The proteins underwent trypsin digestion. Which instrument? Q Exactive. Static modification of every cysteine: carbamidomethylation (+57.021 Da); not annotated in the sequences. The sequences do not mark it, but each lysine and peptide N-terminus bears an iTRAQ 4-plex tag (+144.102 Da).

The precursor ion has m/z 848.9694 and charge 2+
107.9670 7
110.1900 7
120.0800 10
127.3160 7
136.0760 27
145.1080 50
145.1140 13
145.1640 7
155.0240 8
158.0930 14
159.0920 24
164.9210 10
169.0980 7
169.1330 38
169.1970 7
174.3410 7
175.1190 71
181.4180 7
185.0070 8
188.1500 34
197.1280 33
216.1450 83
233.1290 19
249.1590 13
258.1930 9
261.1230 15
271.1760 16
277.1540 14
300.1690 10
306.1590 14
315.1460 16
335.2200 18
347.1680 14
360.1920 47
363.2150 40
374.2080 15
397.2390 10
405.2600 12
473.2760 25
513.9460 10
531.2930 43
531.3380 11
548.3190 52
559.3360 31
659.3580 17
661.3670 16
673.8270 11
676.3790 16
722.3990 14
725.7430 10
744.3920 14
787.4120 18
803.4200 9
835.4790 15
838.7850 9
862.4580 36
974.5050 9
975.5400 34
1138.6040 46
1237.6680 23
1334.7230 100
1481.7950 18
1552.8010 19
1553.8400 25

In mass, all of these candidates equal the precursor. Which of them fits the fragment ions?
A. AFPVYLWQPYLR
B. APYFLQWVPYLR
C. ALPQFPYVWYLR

A

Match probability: 0.99
Explained peaks: 120.0800 (immonium F) | 136.0760 (immonium Y) | 145.1080 (intact tag) | 158.0930 (y1-NH3) | 159.0920 (immonium W) | 169.1330 (int. PV-CO) | 175.1190 (y1) | 188.1500 (a1) | 197.1280 (int. PV) | 216.1450 (b1) | 233.1290 (int. PY-CO) | 249.1590 (int. YL-CO) | 261.1230 (int. PY) | 271.1760 (y2-NH3) | 277.1540 (int. YL) | 300.1690 (int. LW) | 315.1460 (int. WQ) | 335.2200 (a2) | 360.1920 (int. PVY) | 363.2150 (b2) | 374.2080 (int. PYL) | 473.2760 (int. PVYL) | 531.2930 (y4-NH3) | 531.3380 (a4) | 548.3190 (y4) | 559.3360 (b4) | 659.3580 (int. PVYLW) | 676.3790 (y5) | 722.3990 (b5) | 787.4120 (int. PVYLWQ) | 835.4790 (b6) | 862.4580 (y6) | 975.5400 (y7) | 1138.6040 (y8) | 1237.6680 (y9) | 1334.7230 (y10) | 1481.7950 (y11)